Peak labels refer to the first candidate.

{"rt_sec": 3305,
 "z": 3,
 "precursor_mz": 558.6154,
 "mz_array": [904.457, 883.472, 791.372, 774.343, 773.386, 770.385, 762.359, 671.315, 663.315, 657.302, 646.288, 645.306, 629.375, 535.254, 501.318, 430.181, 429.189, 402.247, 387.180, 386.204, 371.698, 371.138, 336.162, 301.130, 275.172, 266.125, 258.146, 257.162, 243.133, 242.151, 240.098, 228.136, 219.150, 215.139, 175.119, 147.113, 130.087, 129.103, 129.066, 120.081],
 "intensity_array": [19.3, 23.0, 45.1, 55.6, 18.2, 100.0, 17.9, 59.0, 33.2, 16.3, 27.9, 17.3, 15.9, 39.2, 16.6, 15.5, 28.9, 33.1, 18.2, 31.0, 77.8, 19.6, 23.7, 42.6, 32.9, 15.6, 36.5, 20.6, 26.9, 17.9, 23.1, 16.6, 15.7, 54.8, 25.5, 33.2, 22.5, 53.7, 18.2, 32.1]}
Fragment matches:
y1 147.113
y2 275.172
y4 535.254
y5 663.315
y6 791.372
y7 904.457
b2 243.133
b5 671.315
b5(2+) 336.162
b6 770.385
b7 883.472
y1-H2O 129.103
y1-NH3 130.087
y2-H2O 257.162
y2-NH3 258.146
y3-H2O 386.204
y5-H2O 645.306
y5-NH3 646.288
y6-NH3 774.343
a2 215.139
int. QV 228.136
int. IQ 242.151
int. HQ 266.125
int. YH 301.130
int. YHQ 429.189
Possible sequences:
  LEYHQVIQQMEQK (0.99)
PTMs: none
Formula: C73H116N20O23S
Theoretical neutral mass: 1672.8243 Da
Mass error: +0.0 ppm
Observed mass: 1672.824 Da
Residues the ladder does not order: L1-E2, Y3-Q5, M10-E11

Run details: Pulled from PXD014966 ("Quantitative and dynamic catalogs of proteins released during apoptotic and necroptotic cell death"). Biological source: Homo sapiens. Recorded for this sample: time: 3 h; method: label-free. Protease for the digest: trypsin. Fragmentation mode: HCD.